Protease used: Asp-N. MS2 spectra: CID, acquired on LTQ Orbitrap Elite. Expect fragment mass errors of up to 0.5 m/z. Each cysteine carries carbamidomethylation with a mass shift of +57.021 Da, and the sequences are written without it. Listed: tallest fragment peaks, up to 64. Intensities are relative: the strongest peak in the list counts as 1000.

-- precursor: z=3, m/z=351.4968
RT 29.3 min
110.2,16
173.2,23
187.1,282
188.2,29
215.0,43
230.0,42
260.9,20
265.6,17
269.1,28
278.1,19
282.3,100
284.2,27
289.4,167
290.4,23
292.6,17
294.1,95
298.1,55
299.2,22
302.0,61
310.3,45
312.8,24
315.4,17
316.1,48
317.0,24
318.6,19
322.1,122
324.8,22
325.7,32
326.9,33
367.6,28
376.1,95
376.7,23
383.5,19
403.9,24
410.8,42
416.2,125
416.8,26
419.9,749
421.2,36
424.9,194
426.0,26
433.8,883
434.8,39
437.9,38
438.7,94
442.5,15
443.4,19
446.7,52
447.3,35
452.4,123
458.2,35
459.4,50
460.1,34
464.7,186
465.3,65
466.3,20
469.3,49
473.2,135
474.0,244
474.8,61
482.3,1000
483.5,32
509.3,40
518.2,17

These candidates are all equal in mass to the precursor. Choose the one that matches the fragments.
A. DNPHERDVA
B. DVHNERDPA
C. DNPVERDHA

DVHNERDPA, option B.

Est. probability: 99%
Explained peaks: 187.1: y2 | 215.0: b2 | 294.1: y5++ | 302.0: y3 | 322.1: b8+++ | 376.1: b6++ | 419.9: y7++ | 424.9: b7-H2O++ | 433.8: b7++ | 458.2: y4 | 473.2: b8-H2O++ | 482.3: b8++